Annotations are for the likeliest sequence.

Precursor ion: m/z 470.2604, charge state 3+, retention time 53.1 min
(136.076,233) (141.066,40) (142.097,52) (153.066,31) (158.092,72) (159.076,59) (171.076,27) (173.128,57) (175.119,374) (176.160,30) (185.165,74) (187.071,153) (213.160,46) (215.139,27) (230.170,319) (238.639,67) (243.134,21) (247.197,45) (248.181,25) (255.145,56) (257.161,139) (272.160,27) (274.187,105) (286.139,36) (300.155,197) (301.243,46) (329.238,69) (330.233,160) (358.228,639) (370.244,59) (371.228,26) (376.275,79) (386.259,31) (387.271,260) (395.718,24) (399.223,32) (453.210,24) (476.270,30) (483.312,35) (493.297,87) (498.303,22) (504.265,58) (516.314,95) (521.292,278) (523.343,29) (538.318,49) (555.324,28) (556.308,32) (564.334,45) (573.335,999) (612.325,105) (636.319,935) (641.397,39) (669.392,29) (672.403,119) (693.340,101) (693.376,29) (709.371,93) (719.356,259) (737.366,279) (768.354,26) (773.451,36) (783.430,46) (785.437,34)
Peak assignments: immonium Y at 136.076, y1-NH3 at 158.092, int. GE-CO at 159.076, y1 at 175.119, int. LV-CO at 185.165, int. GE at 187.071, int. LV at 213.160, int. EL-CO at 215.139, whole tag at 230.170, int. EL at 243.134, y2-NH3 at 257.161, y2 at 274.187, int. VGE at 286.139, int. GEL at 300.155, a1 at 330.233, b1 at 358.228, y3-NH3 at 370.244, y3 at 387.271, int. VGEL at 399.223, a2 at 493.297, y4-H2O at 498.303, b2-NH3 at 504.265, y4 at 516.314, b2 at 521.292, y5-H2O at 555.324, y5-NH3 at 556.308, y5 at 573.335, b3 at 636.319, y6 at 672.403, a4 at 709.371, b4-H2O at 719.356, b4 at 737.366, y7 at 773.451
ID: (+229.16)-QYDTVGELVR (secure, 99%)
PTMs: a TMT 6/10/11-plex tag on the N-terminus; Molecular formula: C59[13C]4H102N15[15N]O20; Calculated monoisotopic mass: 1407.7561 Da; Protein match: Ryanodine receptor (RyR, Q24498); Taxon: Drosophila melanogaster; Observed mass: 1407.759 Da

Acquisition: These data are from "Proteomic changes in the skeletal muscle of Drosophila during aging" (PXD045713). Source organism: Drosophila melanogaster. Sample conditions: run type: fraction series; strain: w1118; material: thorax (skeletal muscle), male; mixed conditions: age 1 week and 8 weeks; fraction: 8. The proteins were cleaved with trypsin. The peptide ions were fragmented by HCD; the mass spectrometer was Orbitrap Fusion.